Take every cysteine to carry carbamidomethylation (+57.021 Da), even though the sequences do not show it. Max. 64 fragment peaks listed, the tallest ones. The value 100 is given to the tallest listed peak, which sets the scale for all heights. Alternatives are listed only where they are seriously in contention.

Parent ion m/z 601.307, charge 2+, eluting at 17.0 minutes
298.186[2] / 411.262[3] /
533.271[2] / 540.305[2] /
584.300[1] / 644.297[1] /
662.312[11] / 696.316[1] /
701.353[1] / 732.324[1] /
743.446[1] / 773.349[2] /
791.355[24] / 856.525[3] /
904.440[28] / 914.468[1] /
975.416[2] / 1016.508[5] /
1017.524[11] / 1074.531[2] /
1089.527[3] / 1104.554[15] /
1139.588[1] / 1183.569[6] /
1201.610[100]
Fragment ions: y4 = 533.271, y5 +E = 662.312, y6 +E = 791.355, y7 +L = 904.440, y8 +I = 1017.524, y9 +S = 1104.554, b4 = 411.262, b5 +E = 540.305, y5-18 = 644.297, y6-18 = 773.349, precursor = 1201.610
Leading candidate: PSILEEETQR (99%)
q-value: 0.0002; From protein: V-type proton ATPase subunit G (AM587_10006518, W2G8G5); Precursor neutral mass: 1200.599 Da; Specificity: one end was not made by the enzyme; Stretches of unproven order: E7-R10

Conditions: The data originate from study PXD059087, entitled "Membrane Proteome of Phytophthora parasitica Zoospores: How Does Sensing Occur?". The analysed material came from Phytophthora nicotianae. Recorded for this sample: material: zoospore flagella membrane fraction; time: zoospore stage; medium: V8 liquid medium, then 2% water agar for 7 days, zoospores released in water; extract: membrane-enriched (Mem-PER), SDS-PAGE gel band in-gel tryptic digest. Digest: trypsin. Recorded on timsTOF Pro.